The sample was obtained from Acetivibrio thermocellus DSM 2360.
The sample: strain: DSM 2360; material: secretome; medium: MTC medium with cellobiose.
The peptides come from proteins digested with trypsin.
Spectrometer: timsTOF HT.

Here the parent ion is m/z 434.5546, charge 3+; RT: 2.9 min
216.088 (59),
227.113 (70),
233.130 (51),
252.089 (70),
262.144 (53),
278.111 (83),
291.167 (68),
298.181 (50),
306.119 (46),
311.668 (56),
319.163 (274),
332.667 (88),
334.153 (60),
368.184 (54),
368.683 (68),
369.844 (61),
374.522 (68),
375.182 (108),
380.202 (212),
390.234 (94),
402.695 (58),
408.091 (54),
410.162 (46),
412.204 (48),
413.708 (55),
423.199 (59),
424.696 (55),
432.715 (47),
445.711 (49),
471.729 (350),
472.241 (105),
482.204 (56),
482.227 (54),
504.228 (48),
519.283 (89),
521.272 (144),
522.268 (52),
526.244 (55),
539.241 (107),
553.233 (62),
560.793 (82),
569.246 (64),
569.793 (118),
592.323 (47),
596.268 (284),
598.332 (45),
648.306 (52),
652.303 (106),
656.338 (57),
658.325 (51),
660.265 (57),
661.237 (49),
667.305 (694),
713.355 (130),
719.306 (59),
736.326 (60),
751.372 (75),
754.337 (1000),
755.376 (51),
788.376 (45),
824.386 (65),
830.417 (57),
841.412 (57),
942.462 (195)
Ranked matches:
1) YPVTQGHEVSGK (prob. 0.99)
Mods: none
Formula: C57H88N16O19
Calculated mass: 1300.6412 Da
Error: +0.6 ppm
Share of listed intensity explained: 27%
Backbone bonds with an ion: 9 of 11
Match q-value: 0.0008
Taxon: Acetivibrio thermocellus
Residues whose order the peaks leave open: S10-K12
Peak labels: 291.167 = y3; 390.234 = y4; 519.283 = y5; 656.338 = y6; 713.355 = y7; 841.412 = y8; 942.462 = y9; 471.729 = y9^2; 521.272 = y10^2; 569.793 = y11^2; 380.202 = y11^3; 824.386 = y8-17; 412.204 = y8-18^2; 560.793 = y11-18^2; 233.130 = a2; 423.199 = internal GHEV